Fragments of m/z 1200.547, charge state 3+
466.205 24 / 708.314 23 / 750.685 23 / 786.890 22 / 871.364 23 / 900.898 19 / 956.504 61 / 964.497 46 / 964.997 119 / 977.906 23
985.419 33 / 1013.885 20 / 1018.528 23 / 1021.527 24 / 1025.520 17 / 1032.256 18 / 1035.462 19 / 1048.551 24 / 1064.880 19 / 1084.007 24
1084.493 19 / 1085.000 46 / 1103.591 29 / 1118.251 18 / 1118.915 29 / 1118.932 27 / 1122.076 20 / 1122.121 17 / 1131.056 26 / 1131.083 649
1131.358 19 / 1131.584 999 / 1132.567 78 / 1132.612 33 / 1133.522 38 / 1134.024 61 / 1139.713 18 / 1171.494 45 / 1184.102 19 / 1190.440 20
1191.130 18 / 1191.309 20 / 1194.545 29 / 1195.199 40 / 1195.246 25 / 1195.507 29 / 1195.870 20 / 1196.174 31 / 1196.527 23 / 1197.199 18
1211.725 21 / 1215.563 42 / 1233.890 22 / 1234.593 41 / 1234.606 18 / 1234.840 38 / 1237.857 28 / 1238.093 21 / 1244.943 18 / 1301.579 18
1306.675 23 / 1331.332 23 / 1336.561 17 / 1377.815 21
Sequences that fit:
#1 M[Oxidation]YFLTAHHCGMGTASTAASIVVYWNYQNSTCR (0.50)
#2 MYFLTAHHCGM[Oxidation]GTASTAASIVVYWNYQNSTCR (0.30)
The site of the modification is ambiguous.
Precursor neutral mass: 3598.619 Da
Identified fragments for the leading candidate: y4 = 466.205 | y6 = 708.314 | y7 = 871.364 | b19++ = 977.906 | y8 = 985.419 | b21++ = 1084.007 | b22++ = 1133.522 | b22++ M+1 = 1134.024 | y9 = 1171.494 | precursor-H2O+++ = 1194.545

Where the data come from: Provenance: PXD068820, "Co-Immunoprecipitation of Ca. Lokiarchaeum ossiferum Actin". Sampled organism(s): Candidatus Lokiarchaeum ossiferum. Recorded for this sample: material: formaldehyde-crosslinked cell lysate; treatment: anti-Lokiactin antibody pull-down; extract: immunoprecipitation, on-bead digest. Digested with trypsin. What were the spectra measured on? timsTOF HT.